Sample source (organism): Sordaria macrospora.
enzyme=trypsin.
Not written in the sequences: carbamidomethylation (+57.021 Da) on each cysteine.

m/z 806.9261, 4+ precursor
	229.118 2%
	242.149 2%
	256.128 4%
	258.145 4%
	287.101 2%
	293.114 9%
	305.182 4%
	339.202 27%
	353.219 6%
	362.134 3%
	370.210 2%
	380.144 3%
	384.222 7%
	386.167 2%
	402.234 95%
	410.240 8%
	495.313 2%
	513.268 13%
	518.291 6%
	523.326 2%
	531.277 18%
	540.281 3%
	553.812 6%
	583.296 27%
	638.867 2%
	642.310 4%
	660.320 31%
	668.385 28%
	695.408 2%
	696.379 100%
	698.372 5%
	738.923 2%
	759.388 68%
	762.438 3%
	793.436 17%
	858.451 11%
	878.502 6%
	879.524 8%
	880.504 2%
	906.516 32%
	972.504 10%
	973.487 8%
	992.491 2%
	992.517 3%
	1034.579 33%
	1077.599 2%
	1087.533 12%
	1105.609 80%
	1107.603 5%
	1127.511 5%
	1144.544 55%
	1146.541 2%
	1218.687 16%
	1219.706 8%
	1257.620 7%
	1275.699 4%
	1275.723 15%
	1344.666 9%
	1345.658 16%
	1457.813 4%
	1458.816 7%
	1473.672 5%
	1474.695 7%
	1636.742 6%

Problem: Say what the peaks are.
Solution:
mz,ion
305.182,y3
402.234,y4
531.277,y5
660.320,y6
759.388,y7
858.451,y8
972.504,y9
1087.533,y10
1144.544,y11
1257.620,y12
1344.666,y13
1636.742,y15
583.296,b6
696.379,b7
793.436,b8
906.516,b9
1034.579,b10
1105.609,b11
1218.687,b12
1275.723,b13
384.222,y4-H2O
513.268,y5-H2O
642.310,y6-H2O
1127.511,y11-NH3
1457.813,b15-H2O
1458.816,b15-NH3
668.385,a7
229.118,internal-VE
242.149,internal-IQ
256.128,internal-PGT
258.145,internal-GLS
287.101,internal-GDN
293.114,internal-YE
339.202,internal-PIQ
362.134,internal-YES-H2O
370.210,internal-QAIG
380.144,internal-YES
386.167,internal-GDNV
410.240,internal-PIQA
523.326,internal-PIQAI
540.281,internal-PGSANI

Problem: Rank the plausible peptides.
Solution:
1. RPGSANIPIQAIGLSLYESLGDNVVEEPGTK (very strong)

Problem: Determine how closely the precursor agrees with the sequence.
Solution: The computed m/z is 806.9254; the error is therefore +0.9 ppm.

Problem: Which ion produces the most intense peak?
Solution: At m/z 696.379 the ion is b7, which denotes the first 7 residues (RPGSANI), charge 1+.

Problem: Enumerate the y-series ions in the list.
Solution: y3, y4, y5, y6, y7, y8, y9, y10, y11, y12, y13 and y15.